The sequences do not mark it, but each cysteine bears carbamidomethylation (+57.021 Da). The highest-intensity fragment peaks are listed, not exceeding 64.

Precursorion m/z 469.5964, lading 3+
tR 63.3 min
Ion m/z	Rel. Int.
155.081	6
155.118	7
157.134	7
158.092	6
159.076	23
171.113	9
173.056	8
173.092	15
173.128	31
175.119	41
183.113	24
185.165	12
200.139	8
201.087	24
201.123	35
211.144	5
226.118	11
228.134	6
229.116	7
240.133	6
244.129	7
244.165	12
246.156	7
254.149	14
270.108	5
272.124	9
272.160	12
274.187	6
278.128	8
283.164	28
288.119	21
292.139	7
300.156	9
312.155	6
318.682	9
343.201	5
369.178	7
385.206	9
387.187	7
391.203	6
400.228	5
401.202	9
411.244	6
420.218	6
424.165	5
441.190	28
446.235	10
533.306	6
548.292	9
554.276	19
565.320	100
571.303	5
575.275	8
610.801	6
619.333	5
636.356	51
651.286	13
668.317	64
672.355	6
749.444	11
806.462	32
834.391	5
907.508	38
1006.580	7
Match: LSAEVTGIAPGHVR [0.99]
Mods: none | Formula: C61H103N19O19 | Precursor neutral mass: 1405.767 Da
Marked peaks:
155.081: internal-PG
158.092: y1-NH3
159.076: internal-SA
171.113: internal-GI
173.092: internal-AE-CO
173.128: a2
175.119: y1
183.113: b2-H2O
201.087: internal-AE
201.123: b2
226.118: internal-APG
229.116: internal-EV
244.165: a3
254.149: b3-H2O
270.108: internal-SAE-H2O
272.160: b3
274.187: y2
283.164: y5++
288.119: internal-SAE
292.139: internal-PGH
300.156: internal-AEV
318.682: y6++
387.187: internal-SAEV
401.202: b4
411.244: y3
548.292: y5-NH3
565.320: y5
619.333: y6-NH3
636.356: y6
749.444: y7
806.462: y8
907.508: y9
1006.580: y10

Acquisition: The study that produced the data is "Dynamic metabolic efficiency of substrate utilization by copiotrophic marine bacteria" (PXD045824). Species in the dataset: Alteromonas macleodii and Ruegeria pomeroyi DSS-3. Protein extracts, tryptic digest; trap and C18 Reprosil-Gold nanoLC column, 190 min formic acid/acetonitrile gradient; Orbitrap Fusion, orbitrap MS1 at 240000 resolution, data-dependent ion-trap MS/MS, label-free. Sample details: strain: DSS-3; material: cells; medium: acetate. Protein digestion was performed with trypsin. Analysis was carried out on Orbitrap Fusion.